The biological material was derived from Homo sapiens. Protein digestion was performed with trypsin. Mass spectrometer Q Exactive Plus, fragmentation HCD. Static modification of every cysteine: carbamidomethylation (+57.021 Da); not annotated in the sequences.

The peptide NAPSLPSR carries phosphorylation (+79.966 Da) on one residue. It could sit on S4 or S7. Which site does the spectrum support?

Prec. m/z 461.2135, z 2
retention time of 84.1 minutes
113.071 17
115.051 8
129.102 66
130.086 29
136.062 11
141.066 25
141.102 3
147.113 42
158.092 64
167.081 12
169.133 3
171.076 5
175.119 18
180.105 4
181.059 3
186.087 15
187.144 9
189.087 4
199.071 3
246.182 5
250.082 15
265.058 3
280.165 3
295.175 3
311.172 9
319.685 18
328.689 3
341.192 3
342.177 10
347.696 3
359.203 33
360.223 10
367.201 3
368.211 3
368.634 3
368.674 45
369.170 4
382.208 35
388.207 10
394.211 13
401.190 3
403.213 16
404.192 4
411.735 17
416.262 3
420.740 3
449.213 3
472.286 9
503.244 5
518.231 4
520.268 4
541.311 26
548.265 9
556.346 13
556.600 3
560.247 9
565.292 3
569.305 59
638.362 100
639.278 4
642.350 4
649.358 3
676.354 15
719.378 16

S4 is the site: NAPS(ph)LPSR. The assignment to S4 agrees with y3 at 359.203 and y4 at 472.286, while the assignment to S7 does not.

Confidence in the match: very high
Fragment matches:
y6-H3PO4	638.362
a2	158.092
y6²⁺	368.674
y3	359.203
y5-H3PO4	541.311
y6-H3PO4²⁺	319.685
y1	175.119
b2	186.087
y3-NH3	342.177
y4	472.286
y7²⁺	404.192
y3-H2O	341.192